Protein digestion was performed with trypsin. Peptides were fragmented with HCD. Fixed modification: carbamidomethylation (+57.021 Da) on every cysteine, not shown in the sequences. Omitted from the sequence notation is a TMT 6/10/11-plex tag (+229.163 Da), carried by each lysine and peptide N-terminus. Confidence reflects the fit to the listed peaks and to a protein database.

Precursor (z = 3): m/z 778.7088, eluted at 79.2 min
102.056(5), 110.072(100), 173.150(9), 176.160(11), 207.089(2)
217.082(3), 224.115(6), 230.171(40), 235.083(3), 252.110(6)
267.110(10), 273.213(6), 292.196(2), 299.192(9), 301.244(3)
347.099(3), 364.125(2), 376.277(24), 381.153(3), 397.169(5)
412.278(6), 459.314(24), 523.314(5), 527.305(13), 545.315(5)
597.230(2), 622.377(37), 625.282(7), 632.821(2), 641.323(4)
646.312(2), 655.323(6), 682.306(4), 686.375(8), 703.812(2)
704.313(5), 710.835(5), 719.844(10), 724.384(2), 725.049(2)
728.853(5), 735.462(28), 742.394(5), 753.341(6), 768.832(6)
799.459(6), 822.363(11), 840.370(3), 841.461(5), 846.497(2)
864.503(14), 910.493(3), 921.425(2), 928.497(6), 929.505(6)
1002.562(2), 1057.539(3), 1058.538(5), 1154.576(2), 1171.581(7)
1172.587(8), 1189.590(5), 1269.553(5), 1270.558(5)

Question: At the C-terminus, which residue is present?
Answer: Lysine, symbol K.

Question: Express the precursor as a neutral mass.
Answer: By the relation M = (m/z − 1.00728) × 3, M is 2333.105 Da.

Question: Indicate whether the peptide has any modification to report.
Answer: Yes, as follows: phosphorylation on S1 and oxidation on M15.

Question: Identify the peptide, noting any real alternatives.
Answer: S[Phospho]LDGASVSENHEIYM[Oxidation]K [0.99]

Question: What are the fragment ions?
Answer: 376.277 [y1]; 523.314 [y2]; 686.375 [y3]; 799.459 [y4]; 928.497 [y5]; 397.169 [b1]; 625.282 [b3]; 682.306 [b4]; 753.341 [b5]; 840.370 [b6]; 1269.553 [b10]; 703.812 [b11^2+]; 459.314 [y2-CH4SO]; 622.377 [y3-CH4SO]; 735.462 [y4-CH4SO]; 864.503 [y5-CH4SO]; 910.493 [y5-H2O]; 646.312 [y8-NH3^2+]; 412.278 [b2-H3PO4]; 527.305 [b3-H3PO4]; 742.394 [b6-H3PO4]; 822.363 [b6-H2O]; 841.461 [b7-H3PO4]; 921.425 [b7-H2O]; 1057.539 [b9-H3PO4]; 1171.581 [b10-H3PO4]; 217.082 [internal-SE]; 224.115 [internal-NH-CO]; 252.110 [internal-NH]; 267.110 [internal-HE]; 381.153 [internal-ENH]; 102.056 [imm E]; 110.072 [imm H]; 230.171 [cleaved tag]; 929.505 [y5 13C]; 1172.587 [b10-H3PO4 13C]; 1270.558 [b10 13C]

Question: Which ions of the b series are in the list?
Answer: b1, b3, b4, b5, b6, b10 and b11.

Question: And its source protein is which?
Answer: Band 4.1-like protein 3 (Epb41l3, Q9WV92), residues 451 to 466; number of other genes with the same peptide: 1.

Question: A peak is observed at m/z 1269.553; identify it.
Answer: mz=1269.553; ion=b10; description=the first 10 residues (SLDGASVSEN), charge 1+